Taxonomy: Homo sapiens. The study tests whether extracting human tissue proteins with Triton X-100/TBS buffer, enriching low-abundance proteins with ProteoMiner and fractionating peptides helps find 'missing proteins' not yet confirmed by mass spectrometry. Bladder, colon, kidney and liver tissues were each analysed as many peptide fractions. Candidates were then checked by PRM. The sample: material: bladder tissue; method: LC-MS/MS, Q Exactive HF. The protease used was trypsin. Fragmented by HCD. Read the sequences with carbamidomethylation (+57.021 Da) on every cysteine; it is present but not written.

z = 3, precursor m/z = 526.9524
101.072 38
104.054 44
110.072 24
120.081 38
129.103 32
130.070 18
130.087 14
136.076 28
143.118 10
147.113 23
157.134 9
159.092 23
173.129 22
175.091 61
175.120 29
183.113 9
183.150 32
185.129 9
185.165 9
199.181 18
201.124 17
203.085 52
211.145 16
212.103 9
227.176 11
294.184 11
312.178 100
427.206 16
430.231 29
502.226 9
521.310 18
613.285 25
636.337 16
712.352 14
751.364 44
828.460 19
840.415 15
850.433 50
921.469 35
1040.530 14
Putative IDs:
- LSQPITVQVWN(deam)HR [99%]
Chemical formula: C71H111N21O20; Precursor error: +2.5 ppm; Share of listed intensity explained: 36%; Cleavages seen: 8 of 12; Protein: Calpain-5 (CAPN5, O15484); Residues: 573-585; Precursor neutral mass: 1577.835 Da; Order taken from the database: L1-S2, Q3-I5, T6-V7
Annotated peaks:
y1 175.12
y2 312.18
y3 427.21
y4 613.29
y5 712.35
y6 840.42
y8 1040.53
b2 201.12
b2-H2O 183.11
b5-H2O 521.31
a2 173.13
immonium Q 101.07
immonium H 110.07
immonium W 159.09